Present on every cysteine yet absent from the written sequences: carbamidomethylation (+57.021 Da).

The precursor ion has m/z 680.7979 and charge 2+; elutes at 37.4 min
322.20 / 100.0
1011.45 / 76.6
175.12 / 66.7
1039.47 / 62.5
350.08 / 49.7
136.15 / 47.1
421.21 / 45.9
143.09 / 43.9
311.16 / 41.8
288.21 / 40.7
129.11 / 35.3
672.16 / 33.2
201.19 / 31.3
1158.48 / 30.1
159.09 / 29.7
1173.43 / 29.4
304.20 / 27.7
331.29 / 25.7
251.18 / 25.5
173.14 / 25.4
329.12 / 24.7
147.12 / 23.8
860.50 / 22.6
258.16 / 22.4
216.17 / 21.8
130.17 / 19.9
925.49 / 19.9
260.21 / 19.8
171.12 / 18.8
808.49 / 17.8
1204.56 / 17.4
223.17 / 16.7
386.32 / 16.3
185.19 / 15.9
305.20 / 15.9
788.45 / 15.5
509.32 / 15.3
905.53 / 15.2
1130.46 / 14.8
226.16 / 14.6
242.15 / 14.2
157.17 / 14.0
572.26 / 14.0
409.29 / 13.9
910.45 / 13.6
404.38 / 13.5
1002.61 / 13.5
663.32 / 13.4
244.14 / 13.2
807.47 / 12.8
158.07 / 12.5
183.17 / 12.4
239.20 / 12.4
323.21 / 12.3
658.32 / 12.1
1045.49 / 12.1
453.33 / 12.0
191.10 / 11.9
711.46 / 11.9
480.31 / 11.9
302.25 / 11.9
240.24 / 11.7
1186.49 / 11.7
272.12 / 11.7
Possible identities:
- GISQEQMNEFR with a sodium ion in place of a proton (+21.982 Da); the site is not settled	90%
Protein match: Alpha-actinin-1 (ACTN1, P12814)
Observed mass: 1359.581 Da
Labelled peaks: 322.20 [y2], 175.12 [y1], 1039.47 [b9], 143.09 [a2], 672.16 [precursor-H2O^2], 1173.43 [y9-NH3], 304.20 [y2-H2O], 258.16 [b3], 171.12 [b2], 386.32 [b4], 157.17 [y1-H2O], 910.45 [b8], 1186.49 [b10]

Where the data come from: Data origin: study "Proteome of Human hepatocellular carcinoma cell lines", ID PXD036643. The sample comes from Homo sapiens. Sample conditions: run type: fraction series; strain: HCCLM3; material: cultured cells; health: hepatocellular carcinoma; medium: DMEM with 10% fetal bovine serum; extract: whole-cell lysate tryptic peptides, high-pH reversed-phase fractionated; fraction: 3. Proteolytic enzyme: trypsin. The instrument in this experiment was Q Exactive HF; ions were fragmented by HCD. Fragment m/z values are accurate only to about 0.5.